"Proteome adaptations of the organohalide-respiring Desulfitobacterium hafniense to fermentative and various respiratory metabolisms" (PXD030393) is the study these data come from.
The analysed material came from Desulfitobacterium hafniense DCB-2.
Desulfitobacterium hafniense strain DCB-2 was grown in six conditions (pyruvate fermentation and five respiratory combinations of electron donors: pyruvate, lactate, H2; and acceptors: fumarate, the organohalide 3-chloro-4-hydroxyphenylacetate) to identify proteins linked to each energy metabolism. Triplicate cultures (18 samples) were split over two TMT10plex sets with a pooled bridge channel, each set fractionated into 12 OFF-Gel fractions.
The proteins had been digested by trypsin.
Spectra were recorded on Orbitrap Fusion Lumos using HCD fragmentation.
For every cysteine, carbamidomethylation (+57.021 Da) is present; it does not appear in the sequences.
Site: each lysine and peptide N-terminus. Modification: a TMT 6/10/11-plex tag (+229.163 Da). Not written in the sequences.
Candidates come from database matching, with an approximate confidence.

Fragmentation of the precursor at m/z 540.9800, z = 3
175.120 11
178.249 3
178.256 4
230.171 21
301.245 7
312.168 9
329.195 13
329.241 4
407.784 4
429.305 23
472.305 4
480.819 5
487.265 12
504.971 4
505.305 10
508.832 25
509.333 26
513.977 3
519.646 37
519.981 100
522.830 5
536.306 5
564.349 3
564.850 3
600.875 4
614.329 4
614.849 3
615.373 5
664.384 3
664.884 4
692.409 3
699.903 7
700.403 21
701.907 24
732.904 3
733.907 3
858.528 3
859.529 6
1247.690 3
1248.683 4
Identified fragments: 175.12 is y1 +R, 329.20 is y3 +PG, 329.24 is b1 +V, 407.78 is b3²⁺ +QK, 472.31 is b4²⁺ +E, 522.83 is b5²⁺ +T, 312.17 is y3-NH3, 614.33 is y6-CH4SO, 301.25 is a1, 429.31 is a2, 519.65 is p-CH4SO³⁺, 230.17 is intact tag
Top hit: VQKETM(ox)TPGR [99%]
Elemental formula: C63[13C]8H123N17[15N]2O21S
Explained intensity: 32%
Bond coverage: 6 of 9
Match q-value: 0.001
Organism: Desulfitobacterium hafniense
Residues the ladder does not order: Q2-K3, M6-T7, P8-G9